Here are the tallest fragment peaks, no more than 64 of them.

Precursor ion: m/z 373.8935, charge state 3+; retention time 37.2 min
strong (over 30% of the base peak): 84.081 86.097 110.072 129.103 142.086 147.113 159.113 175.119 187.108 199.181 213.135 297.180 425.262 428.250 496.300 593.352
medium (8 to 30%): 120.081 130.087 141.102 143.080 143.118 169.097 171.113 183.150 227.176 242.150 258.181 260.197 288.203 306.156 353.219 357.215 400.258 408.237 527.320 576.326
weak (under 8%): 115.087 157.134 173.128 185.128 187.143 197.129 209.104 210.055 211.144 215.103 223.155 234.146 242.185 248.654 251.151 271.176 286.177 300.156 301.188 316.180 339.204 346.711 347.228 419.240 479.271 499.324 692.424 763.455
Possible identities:
#1 K(+58.01)VAAVPAHIR [75%]
#2 something else [25%]
Precursor neutral mass: 1118.659 Da
Annotated peaks:
86.097	Imm-L/I
110.072	Imm-H
115.087	internal AA-CO
141.102	internal PA-CO
143.080	internal AA
143.118	internal VA-CO
159.113	a1
169.097	internal PA
171.113	internal VA
175.119	y1
197.129	internal VP
209.104	internal AH
213.135	y3++
223.155	internal HI-CO
242.150	internal VAA
248.654	y4++
251.151	internal HI
258.181	a2
271.176	y2-NH3
286.177	b2
288.203	y2
297.180	y5++
306.156	internal PAH
339.204	b3-H2O
346.711	y6++
357.215	b3
400.258	a4
408.237	y3-NH3
419.240	internal PAHI
425.262	y3
428.250	b4
479.271	y4-NH3
496.300	y4
499.324	a5
527.320	b5
576.326	y5-NH3
593.352	y5
692.424	y6
763.455	y7

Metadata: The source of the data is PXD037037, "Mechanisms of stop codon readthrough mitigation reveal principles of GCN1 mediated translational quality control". Species in the dataset: Caenorhabditis elegans and Homo sapiens. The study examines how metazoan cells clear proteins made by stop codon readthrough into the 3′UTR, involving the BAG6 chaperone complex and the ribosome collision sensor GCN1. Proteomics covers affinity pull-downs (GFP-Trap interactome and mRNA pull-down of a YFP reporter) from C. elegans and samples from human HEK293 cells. Enzyme: trypsin. Setup: Q Exactive HF, HCD.